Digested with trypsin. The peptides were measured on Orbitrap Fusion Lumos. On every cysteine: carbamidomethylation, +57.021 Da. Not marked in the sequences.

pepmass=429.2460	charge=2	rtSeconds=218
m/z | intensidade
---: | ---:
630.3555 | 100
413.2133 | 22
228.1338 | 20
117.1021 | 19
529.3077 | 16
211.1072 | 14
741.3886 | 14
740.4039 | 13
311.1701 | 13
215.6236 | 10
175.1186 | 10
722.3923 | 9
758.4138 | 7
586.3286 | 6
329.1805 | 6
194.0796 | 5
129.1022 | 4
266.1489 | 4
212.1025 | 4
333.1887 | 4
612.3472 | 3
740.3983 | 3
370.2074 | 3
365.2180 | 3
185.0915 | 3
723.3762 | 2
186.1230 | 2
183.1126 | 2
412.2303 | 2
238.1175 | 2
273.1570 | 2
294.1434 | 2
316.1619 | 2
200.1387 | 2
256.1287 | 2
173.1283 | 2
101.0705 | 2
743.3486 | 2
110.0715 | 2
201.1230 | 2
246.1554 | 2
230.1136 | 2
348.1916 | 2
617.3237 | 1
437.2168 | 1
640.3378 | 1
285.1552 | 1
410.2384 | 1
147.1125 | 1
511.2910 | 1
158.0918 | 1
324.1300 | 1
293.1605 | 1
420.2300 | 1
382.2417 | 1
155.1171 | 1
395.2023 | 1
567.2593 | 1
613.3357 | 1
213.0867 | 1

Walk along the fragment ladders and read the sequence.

With m/z 429.2460 and charge 2+, the precursor has a neutral mass of 856.477 Da.

Stepping through the y ions from the C-terminus, beginning from water plus a proton (19.018):
y1 175.1186: +156.1008 = R
y2 246.1554: +71.0368 = A
y3 333.1887: +87.0333 = S
y5 529.3077: +196.1190 = a mass that would fit P + V
y6 630.3555: +101.0478 = T
y7 758.4138: +128.0583 = Q
Taking the last y ion from MH+ leaves 99.07 = V

b-ion ladder, read starting at the N-terminus, from a single proton (1.007):
b2 228.1338: +227.1265 = a mass that would fit A + R, or L/I + N, or Q + V
b3 329.1805: +101.0467 = T

Together the steps give VQT[196.1190 Da]SAR, with each open stretch written as its mass.

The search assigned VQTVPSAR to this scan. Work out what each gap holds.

The gap of 196.1190 is VP, calculated 196.121.
Peptide mass: 856.477 Da (calculated).

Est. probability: 0.99
Matched peaks: 101.0705 (imm. Q); 158.0918 (y1-NH3); 173.1283 (internal-TV-CO); 175.1186 (y1); 183.1126 (internal-TV-H2O); 185.0915 (internal-PS); 200.1387 (a2); 201.1230 (internal-TV); 211.1072 (b2-NH3); 212.1025 (internal-QT-H2O); 215.6236 (y4++); 228.1338 (b2); 230.1136 (internal-QT); 238.1175 (internal-PSA-H2O); 246.1554 (y2); 256.1287 (internal-PSA); 311.1701 (b3-H2O); 316.1619 (y3-NH3); 329.1805 (b3); 333.1887 (y3); 410.2384 (b4-H2O); 412.2303 (y4-H2O); 413.2133 (y4-NH3); 529.3077 (y5); 630.3555 (y6); 740.4039 (y7-H2O); 741.3886 (y7-NH3); 758.4138 (y7)